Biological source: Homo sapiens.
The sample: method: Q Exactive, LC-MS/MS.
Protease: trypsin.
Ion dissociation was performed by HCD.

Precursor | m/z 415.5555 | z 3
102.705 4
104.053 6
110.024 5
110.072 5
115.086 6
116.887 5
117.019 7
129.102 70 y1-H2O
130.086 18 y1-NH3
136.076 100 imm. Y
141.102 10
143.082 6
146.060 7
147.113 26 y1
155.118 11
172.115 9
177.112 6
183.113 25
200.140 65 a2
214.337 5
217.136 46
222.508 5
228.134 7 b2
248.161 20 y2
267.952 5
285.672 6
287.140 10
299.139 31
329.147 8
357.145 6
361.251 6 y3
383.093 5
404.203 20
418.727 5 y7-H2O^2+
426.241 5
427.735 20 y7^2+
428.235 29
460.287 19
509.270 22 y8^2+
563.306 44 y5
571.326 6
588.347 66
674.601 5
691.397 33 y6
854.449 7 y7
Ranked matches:
- NIYYKSDLTK 0.99
PTMs: none | Theoretical neutral mass: 1243.6449 Da | Cleavages seen: 7 of 9